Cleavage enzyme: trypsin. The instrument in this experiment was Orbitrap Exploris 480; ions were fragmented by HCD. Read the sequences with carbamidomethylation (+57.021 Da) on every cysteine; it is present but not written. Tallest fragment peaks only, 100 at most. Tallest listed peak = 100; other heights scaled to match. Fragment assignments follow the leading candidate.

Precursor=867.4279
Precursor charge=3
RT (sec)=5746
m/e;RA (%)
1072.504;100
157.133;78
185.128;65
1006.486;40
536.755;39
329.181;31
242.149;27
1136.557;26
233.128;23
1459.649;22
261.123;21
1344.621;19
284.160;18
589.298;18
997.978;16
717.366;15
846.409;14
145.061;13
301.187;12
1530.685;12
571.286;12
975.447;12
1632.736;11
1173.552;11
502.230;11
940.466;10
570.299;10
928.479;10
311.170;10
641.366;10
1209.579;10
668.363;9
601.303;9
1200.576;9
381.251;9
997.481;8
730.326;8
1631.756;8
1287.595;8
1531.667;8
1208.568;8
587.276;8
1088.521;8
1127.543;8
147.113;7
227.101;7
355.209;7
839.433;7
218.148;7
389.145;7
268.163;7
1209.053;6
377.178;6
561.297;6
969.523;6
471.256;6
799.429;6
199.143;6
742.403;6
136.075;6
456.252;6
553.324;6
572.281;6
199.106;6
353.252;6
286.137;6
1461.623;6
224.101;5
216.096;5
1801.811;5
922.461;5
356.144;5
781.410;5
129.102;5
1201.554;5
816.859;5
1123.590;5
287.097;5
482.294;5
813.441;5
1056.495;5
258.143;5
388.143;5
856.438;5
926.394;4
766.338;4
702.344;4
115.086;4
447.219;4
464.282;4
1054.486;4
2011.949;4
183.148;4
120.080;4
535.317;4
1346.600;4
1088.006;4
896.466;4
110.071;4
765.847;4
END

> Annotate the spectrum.
147.113 is y1 +K, 218.148 is y2 +A, 355.209 is y3 +H, 456.252 is y4 +T, 570.299 is y5 +N, 717.366 is y6 +F, 846.409 is y7 +E, 975.447 is y8 +E, 1072.504 is y9 +P, 536.755 is y9++, 1173.552 is y10 +T, 587.276 is y10++, 1287.595 is y11 +N, 1344.621 is y12 +G, 1459.649 is y13 +N[Deamidated], 730.326 is y13++, 1530.685 is y14 +A, 765.847 is y14++, 1631.756 is y15 +T, 1801.811 is y17 +GL, 2011.949 is y19 +PL, 1006.486 is y19++, 1088.006 is y20++ +Y, 1136.557 is y21++ +P, 1208.568 is y23++ +GS, 185.128 is b2 +AL, 242.149 is b3 +G, 329.181 is b4 +S, 589.298 is b6 +PY, 799.429 is b8 +PL, 969.523 is b10 +GL, 129.102 is y1-H2O, 1054.486 is y9-H2O, 997.481 is y19-H2O++, 997.978 is y19-NH3++, 1127.543 is y21-H2O++, 311.170 is b4-H2O, 571.286 is b6-H2O, 781.410 is b8-H2O, 157.133 is a2, 301.187 is a4, 145.061 is int GS, 199.106 is int TP, 216.096 is int NT, 227.101 is int PE, 233.128 is int PY-CO, 258.143 is int LGS, 261.123 is int PY, 268.163 is int PLG, 287.097 is int N[Deamidated]GN, 356.144 is int PEE, 381.251 is int PLGL, 388.143 is int N[Deamidated]GNT, 471.256 is int PYPL, 482.294 is int PLGLT, 641.366 is int PYPLGL, 110.071 is immonium H, 120.080 is immonium F, 136.075 is immonium Y

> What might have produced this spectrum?
ALGSPYPLGLTAN[Deamidated]GNTPEEFNTHAK [99%]